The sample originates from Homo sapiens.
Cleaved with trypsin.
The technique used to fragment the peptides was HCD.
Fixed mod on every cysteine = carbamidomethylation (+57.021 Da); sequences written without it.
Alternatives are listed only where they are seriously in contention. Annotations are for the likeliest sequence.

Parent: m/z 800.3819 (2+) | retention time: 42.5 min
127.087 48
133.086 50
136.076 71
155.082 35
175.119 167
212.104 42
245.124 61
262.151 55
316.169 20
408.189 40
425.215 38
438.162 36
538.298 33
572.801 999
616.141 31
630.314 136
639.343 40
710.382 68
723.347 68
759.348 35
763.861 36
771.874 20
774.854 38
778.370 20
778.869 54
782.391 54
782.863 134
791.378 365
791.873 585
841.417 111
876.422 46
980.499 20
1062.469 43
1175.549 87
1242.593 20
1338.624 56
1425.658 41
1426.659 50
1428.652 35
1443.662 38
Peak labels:
ion	m/z
y1 +R	175.119
y2 +S	262.151
y3 +Y	425.215
y4 +L	538.298
y5 +T	639.343
y6 +A	710.382
y7 +M	841.417
y9^2 +FR	572.801
y10^2 +D	630.314
y12^2 +GE	723.347
y13^2 +P	771.874
b2 +GP	155.082
b3 +G	212.104
b7	759.348
b10 +MAT	1062.469
b11 +L	1175.549
b12 +Y	1338.624
b13 +S	1425.658
y2-NH3	245.124
y3-NH3	408.189
y8-NH3	980.499
y10-NH3	1242.593
y12-NH3	1428.652
b5-H2O	438.162
a2	127.087
precursor-H2O^2	791.378
precursor-NH3^2	791.873
imm Y	136.076
b13 13C	1426.659
Sequence: GPGEDFRMATLYSR
Estimated confidence: 0.99
Modified residues: none | Elemental formula: C69H106N20O22S | Precursor error: -1.2 ppm | Explained intensity: 87% | Bonds covered: 12 of 13 | From protein: Prostaglandin-H2 D-isomerase (PTGDS, P41222) | Position in protein: 138-151 | Protein's organism: Homo sapiens | Precursor neutral mass: 1598.749 Da | Order not fixed by the main ion series: F6-R7